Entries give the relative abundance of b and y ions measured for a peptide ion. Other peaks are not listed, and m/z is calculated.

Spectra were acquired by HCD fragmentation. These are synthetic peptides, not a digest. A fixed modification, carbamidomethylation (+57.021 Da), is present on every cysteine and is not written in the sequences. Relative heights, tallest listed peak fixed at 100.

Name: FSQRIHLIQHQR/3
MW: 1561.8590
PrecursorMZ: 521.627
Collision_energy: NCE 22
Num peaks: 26
175.1190 13 y1
220.6219 5 y3++
235.1077 7 b2
284.6512 3 y4++
303.1775 6 y2
341.1932 12 y5++
385.2088 48 b6++
397.7352 45 y6++
440.2365 19 y3
441.7509 100 b7++
466.2647 4 y7++
498.2929 69 b8++
519.2674 4 b4
562.3222 21 b9++
568.2950 65 y4
600.8572 16 y9++
630.8516 12 b10++
632.3515 5 b5
664.8865 21 y10++
681.3791 58 y5
694.8809 7 b11++
708.4026 28 y11++
769.4104 27 b6
794.4631 20 y6
882.4944 8 b7
995.5785 3 b8

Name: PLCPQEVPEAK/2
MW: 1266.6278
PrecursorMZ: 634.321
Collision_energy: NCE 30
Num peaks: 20
147.1128 12 y1
211.1441 47 b2
218.1499 23 y2
371.1747 88 b3
400.7111 2 y7++
444.2453 64 y4
449.2375 16 y8++
529.2527 55 y9++
543.3137 9 y5
585.7948 2 y10++
596.2861 3 b5
672.3563 9 y6
725.3287 9 b6
800.4149 5 y7
824.3971 16 b7
897.4677 100 y8
1050.4924 4 b9
1057.4983 34 y9
1121.5295 2 b10
1170.5823 6 y10

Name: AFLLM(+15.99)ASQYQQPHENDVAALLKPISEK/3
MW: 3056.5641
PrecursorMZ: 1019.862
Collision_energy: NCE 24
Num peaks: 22
147.1128 17 y1
219.1128 52 b2
332.1969 93 b3
445.2809 29 b4
573.3243 44 y5
592.3163 28 b5
663.3535 32 b6
701.4192 14 y6
814.5033 16 y7
878.4440 15 b8
880.9807 100 y16++
945.0100 12 y17++
1009.0393 21 y18++
1090.5709 39 y19++
1122.5414 26 b20++
1154.6002 13 y20++
1169.5659 15 b10
1198.1162 78 y21++
1233.6348 45 y22++
1297.6245 31 b11
1307.1525 68 y23++
1363.6946 22 y24++

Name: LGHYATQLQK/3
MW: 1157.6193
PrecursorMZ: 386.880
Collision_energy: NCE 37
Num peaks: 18
147.1128 41 y1
154.5895 1 b3++
171.1128 2 b2
194.6314 1 y3++
271.6397 1 b5++
275.1714 25 y2
308.1717 100 b3
388.2554 27 y3
471.2350 14 b4
494.7642 1 y8++
516.3140 4 y4
523.2749 1 y9++
542.2722 14 b5
617.3617 4 y5
643.3198 3 b6
688.3988 3 y6
771.3784 2 b7
851.4622 3 y7

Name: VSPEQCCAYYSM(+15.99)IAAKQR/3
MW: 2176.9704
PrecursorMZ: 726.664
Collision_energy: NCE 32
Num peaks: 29
175.1190 19 y1
187.1077 28 b2
287.1770 11 y5++
303.1775 20 y2
343.7190 8 y6++
413.2031 2 b4
417.2367 12 y7++
431.2725 27 y3
460.7527 21 y8++
502.3096 51 y4
542.2844 23 y9++
573.3467 100 y5
623.8161 20 y10++
659.3347 25 y11++
686.4308 48 y6
739.3500 24 y12++
819.3653 45 y13++
833.4662 20 y7
883.3946 49 y14++
920.4982 43 y8
932.3600 3 b8
947.9159 28 y15++
996.4423 42 y16++
1039.9583 7 y17++
1083.5615 28 y9
1095.4233 3 b9
1246.6249 11 y10
1317.6620 7 y11
1477.6926 6 y12

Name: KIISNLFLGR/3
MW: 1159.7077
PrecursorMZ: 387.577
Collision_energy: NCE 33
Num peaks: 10
175.1190 87 y1
232.1404 46 y2
242.1863 9 b2
246.6501 6 y4++
345.2245 100 y3
355.2704 12 b3
492.2929 59 y4
556.3453 11 b5
605.3770 7 y5
669.4294 9 b6

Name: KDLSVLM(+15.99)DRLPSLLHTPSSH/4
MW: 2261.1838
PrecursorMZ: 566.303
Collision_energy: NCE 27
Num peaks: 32
156.0768 85 y1
243.1088 12 y2
244.1292 17 b2
264.6243 5 y5++
330.1408 8 y3
333.1537 67 y6++
357.2133 9 b3
389.6957 11 y7++
427.1936 98 y4
448.9176 5 y12+++
487.2599 4 y13+++
528.2413 92 y5
537.7842 6 b9++
538.2802 9 y10++
573.9664 13 y15+++
578.9905 61 b15+++
594.8222 5 y11++
606.9892 26 y16+++
612.6731 66 b16+++
635.9999 41 y17+++
665.3002 35 y6
673.6946 56 y18+++
674.0347 72 b18+++
686.3687 17 b12++
703.0454 15 b19+++
712.0369 100 y19+++
742.9107 50 b13++
778.3842 5 y7
799.4528 73 b14++
860.4460 10 y15++
909.9802 7 y16++
953.4962 9 y17++

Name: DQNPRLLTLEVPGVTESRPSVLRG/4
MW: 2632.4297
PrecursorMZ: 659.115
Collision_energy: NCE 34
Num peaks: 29
244.0928 8 b2
436.2591 6 y8++
452.2528 17 y13+++
469.7563 2 b8++
500.7803 3 y9++
526.2984 3 b9++
551.3042 7 y10++
590.8196 3 b10++
600.8384 5 y11++
628.3777 7 y6
629.3491 18 y12++
640.3539 3 b11++
669.3604 8 b18+++
677.8755 100 y13++
727.4097 12 y14++
759.4410 5 y21+++
791.9310 9 y15++
797.4553 10 y22+++
817.4490 3 b15++
837.4577 4 b7
848.4730 5 y16++
853.4731 3 b23+++
898.9969 3 y17++
938.5054 7 b8
1000.5534 4 y9
1051.5895 4 b9
1180.6321 11 b10
1279.7004 3 b11
1279.7061 3 b23++

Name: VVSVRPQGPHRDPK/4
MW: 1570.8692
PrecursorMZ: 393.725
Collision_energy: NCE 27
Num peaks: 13
147.1128 12 y1
199.1441 11 b2
244.1656 100 y2
286.1761 1 b3
458.5847 14 y12+++
491.6075 7 y13+++
515.2936 1 y4
516.2727 1 y9++
594.3232 1 y10++
643.8574 2 y11++
652.3525 1 y5
687.3735 6 y12++
806.4268 1 y7

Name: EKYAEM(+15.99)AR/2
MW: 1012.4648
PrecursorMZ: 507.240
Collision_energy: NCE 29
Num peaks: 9
175.1190 6 y1
246.1561 4 y2
258.1448 5 b2
393.1915 4 y3
421.2082 16 b3
442.7184 24 y7++
522.2341 21 y4
593.2712 54 y5
756.3345 100 y6

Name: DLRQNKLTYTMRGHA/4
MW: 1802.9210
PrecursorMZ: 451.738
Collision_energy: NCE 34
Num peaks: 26
227.1139 16 y2
229.1183 19 b2
284.1353 10 y3
286.1421 3 y5++
336.6660 15 y6++
378.2085 5 b9+++
378.2116 5 b6++
385.2194 32 b3
418.1976 53 y7++
434.7536 40 b7++
440.2365 15 y4
468.7214 100 y8++
485.2774 15 b8++
507.6049 6 b12+++
513.2780 30 b4
525.2635 41 y9++
525.9439 15 y13+++
526.6121 11 b13+++
563.6386 16 y14+++
571.2769 26 y5
572.2984 27 b14+++
627.3209 40 b5
672.3246 73 y6
755.4158 28 b6
835.3879 29 y7
936.4356 14 y8